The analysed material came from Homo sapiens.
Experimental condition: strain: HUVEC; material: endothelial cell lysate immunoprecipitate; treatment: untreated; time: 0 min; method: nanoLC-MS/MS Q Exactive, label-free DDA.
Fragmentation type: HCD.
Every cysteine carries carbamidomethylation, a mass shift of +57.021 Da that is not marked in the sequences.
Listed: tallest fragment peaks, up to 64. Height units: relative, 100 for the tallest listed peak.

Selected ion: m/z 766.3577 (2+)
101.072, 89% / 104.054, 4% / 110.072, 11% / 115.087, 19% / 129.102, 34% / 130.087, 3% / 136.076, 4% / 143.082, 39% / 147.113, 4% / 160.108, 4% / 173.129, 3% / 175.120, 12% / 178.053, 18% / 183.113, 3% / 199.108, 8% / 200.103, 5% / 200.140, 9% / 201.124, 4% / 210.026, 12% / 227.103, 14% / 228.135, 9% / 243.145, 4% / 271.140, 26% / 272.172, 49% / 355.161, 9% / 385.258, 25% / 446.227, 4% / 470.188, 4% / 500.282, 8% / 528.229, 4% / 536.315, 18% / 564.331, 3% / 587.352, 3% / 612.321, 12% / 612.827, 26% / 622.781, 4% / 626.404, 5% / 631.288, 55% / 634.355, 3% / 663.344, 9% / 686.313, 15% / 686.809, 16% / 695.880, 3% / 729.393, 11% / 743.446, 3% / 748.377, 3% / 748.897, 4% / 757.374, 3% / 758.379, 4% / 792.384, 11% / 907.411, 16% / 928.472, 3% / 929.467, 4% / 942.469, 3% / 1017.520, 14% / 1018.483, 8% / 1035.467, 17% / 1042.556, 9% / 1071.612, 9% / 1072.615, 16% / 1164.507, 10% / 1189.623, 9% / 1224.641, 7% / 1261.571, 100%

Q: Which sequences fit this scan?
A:
  AAQPEQDEYDIPR (high)

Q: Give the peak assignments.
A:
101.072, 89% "imm. Q" / 104.054, 4% "unassigned" / 110.072, 11% "unassigned" / 115.087, 19% "a2" / 129.102, 34% "unassigned" / 130.087, 3% "unassigned" / 136.076, 4% "imm. Y" / 143.082, 39% "b2" / 147.113, 4% "unassigned" / 160.108, 4% "unassigned" / 173.129, 3% "unassigned" / 175.120, 12% "y1" / 178.053, 18% "unassigned" / 183.113, 3% "unassigned" / 199.108, 8% "internal-PE-CO" / 200.103, 5% "internal-AQ" / 200.140, 9% "unassigned" / 201.124, 4% "unassigned" / 210.026, 12% "unassigned" / 227.103, 14% "internal-PE" / 228.135, 9% "unassigned" / 243.145, 4% "a3" / 271.140, 26% "b3" / 272.172, 49% "y2" / 355.161, 9% "internal-QPE" / 385.258, 25% "y3" / 446.227, 4% "unassigned" / 470.188, 4% "internal-PEQD" / 500.282, 8% "y4" / 528.229, 4% "unassigned" / 536.315, 18% "unassigned" / 564.331, 3% "unassigned" / 587.352, 3% "unassigned" / 612.321, 12% "unassigned" / 612.827, 26% "unassigned" / 622.781, 4% "y10-NH3++" / 626.404, 5% "unassigned" / 631.288, 55% "y10++" / 634.355, 3% "unassigned" / 663.344, 9% "y5" / 686.313, 15% "y11-H2O++" / 686.809, 16% "y11-NH3++" / 695.880, 3% "unassigned" / 729.393, 11% "unassigned" / 743.446, 3% "unassigned" / 748.377, 3% "unassigned" / 748.897, 4% "unassigned" / 757.374, 3% "unassigned" / 758.379, 4% "unassigned" / 792.384, 11% "y6" / 907.411, 16% "y7" / 928.472, 3% "unassigned" / 929.467, 4% "unassigned" / 942.469, 3% "unassigned" / 1017.520, 14% "unassigned" / 1018.483, 8% "unassigned" / 1035.467, 17% "y8" / 1042.556, 9% "unassigned" / 1071.612, 9% "unassigned" / 1072.615, 16% "unassigned" / 1164.507, 10% "y9" / 1189.623, 9% "unassigned" / 1224.641, 7% "unassigned" / 1261.571, 100% "y10"